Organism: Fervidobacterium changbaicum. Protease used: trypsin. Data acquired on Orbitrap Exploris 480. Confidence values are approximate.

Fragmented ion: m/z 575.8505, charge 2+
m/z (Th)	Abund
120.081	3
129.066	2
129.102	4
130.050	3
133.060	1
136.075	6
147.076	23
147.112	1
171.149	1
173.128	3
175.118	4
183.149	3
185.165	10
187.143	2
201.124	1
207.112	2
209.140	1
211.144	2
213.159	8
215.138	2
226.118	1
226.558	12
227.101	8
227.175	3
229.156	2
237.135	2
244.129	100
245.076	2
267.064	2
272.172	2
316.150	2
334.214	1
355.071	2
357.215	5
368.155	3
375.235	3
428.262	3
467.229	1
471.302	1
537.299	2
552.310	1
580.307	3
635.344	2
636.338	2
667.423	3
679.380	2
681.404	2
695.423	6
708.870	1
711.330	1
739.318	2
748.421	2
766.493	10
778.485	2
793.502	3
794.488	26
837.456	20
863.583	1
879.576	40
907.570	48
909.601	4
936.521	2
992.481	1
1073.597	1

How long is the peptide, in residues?
Residues: 11.

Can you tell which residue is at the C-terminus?
The residue is glutamine (Q).

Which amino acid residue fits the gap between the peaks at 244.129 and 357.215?
The observed gap, 113.086, agrees with the residue mass of leucine or isoleucine (L/I), 113.084.

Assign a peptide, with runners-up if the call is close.
IGTRAPVVLPQ [0.99]

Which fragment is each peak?
y2 (244.129); b9 (907.570); a9 (879.576); b8 (794.488); y1 (147.076); internal VL-CO (185.165); a8 (766.493); y2-NH3 (227.101); internal VL (213.159); b7 (695.423); y3 (357.215); a7 (667.423); internal LP-CO (183.149); y1-NH3 (130.050); b4 (428.262); y1-H2O (129.066); internal LP (211.144); y2-H2O (226.118)

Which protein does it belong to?
L-lysine 2,3-aminomutase (ablA, A0ABX5QU99), residues 201 to 211.